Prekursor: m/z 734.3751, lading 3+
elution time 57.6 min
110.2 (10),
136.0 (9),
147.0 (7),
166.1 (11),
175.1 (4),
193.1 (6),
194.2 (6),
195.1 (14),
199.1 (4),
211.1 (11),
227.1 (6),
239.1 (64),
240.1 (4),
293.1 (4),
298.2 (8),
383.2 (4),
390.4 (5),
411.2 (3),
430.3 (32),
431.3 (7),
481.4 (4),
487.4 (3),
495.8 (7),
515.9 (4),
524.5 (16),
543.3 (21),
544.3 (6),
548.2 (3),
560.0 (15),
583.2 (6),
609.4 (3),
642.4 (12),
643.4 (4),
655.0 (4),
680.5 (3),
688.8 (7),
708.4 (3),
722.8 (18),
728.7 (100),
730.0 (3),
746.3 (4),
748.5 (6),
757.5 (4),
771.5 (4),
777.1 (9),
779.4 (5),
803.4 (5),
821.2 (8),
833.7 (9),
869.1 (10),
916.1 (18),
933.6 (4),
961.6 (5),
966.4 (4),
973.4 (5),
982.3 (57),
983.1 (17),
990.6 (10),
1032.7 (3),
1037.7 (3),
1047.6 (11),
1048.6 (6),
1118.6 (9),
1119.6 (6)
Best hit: HTPEAIGDYVAGPNHVLPTGR (99%)
Modifications: none | Molecular formula: C97H149N29O30 | Calculated monoisotopic mass: 2200.1025 Da | Precursor mass error: +0.4 ppm | Share of listed intensity explained: 69% | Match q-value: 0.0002 | Neutral mass: 2200.103 Da
Peak identities: 136.0 imm(Y) | 175.1 y1 | 211.1 a2 | 239.1 b2 | 390.4 y7(2+) | 411.2 b8(2+) | 430.3 y4 | 431.3 y4+i | 495.8 y9(2+) | 524.5 y10(2+) | 543.3 y5 | 544.3 y5+i | 560.0 y11(2+) | 609.4 y12(2+) | 642.4 y6 | 643.4 y6+i | 728.7 precursor-H2O(3+) | 748.5 y14(2+) | 777.1 y15(2+) | 779.4 y7 | 803.4 b8-H2O | 833.7 y16(2+) | 869.1 y17(2+) | 933.6 y18(2+) | 966.4 b9-H2O | 982.3 y19(2+) | 990.6 y9 | 1032.7 y20(2+) | 1047.6 y10 | 1048.6 y10+i | 1118.6 y11 | 1119.6 y11+i

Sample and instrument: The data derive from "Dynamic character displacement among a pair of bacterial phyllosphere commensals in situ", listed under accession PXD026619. Organisms in this study: Rhizobium sp. Leaf68 and Sphingomonas sp. Leaf257. Peptides were generated by digestion with trypsin. The peptide ions were fragmented by HCD; the mass spectrometer was Orbitrap Fusion. Expect fragment mass errors of up to 0.5 m/z.